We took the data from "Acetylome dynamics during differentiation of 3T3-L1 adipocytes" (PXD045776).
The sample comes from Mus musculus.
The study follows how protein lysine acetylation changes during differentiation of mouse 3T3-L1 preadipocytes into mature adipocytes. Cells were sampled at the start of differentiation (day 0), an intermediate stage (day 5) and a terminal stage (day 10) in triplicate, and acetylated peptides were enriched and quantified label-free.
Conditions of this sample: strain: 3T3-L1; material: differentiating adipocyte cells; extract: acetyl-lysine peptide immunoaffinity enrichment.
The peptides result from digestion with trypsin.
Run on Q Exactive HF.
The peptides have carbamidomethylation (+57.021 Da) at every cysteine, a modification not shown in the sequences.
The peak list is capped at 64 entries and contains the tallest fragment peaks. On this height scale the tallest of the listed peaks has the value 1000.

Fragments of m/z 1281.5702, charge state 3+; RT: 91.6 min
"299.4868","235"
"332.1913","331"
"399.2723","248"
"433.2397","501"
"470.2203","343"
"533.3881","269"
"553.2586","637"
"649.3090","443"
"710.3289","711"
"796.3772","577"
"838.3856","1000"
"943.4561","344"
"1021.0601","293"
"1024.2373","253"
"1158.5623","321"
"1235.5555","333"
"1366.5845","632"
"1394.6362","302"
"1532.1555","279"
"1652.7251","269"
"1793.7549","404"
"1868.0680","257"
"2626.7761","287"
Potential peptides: {"VPSTCK(prop)EGCLCQPGYFLNNGK(prop)CVLQTHCDCK": "15%", "VPSTCKEGCLCQPGYFLNNGK(prop)CVLQTHCDCK(prop)": "10%"}
Positional isomers that this scan does not fully resolve.
Precursor neutral mass: 3841.689 Da
Explained peaks (best match): 838.3856 = y13(2+), 1793.7549 = b15